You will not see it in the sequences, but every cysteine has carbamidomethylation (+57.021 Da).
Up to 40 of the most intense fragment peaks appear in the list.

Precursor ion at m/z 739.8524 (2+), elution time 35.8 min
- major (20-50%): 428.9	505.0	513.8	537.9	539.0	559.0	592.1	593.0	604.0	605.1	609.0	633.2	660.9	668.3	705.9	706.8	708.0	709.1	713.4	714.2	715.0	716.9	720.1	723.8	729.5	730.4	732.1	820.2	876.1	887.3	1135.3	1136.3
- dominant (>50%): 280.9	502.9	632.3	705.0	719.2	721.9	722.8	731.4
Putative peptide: SDVSGLSQISDNEK 0.90
PTMs: none
Chemical formula: C59H99N17O27
Precursor mass error: +0.4 ppm
Matched intensity: 7%
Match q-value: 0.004
Order not fixed by the main ion series: S1-L6, S7-I9, D11-K14
Labelled peaks: 505.0 = y(4) | 592.1 = y(5) | 559.0 = b(6) | 887.3 = b(9)

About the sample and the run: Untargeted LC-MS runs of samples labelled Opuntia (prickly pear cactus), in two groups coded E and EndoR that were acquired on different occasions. Digest: trypsin. Fragmentation was carried out by CID. Fragments were measured at unit resolution, so match them within 0.5 m/z.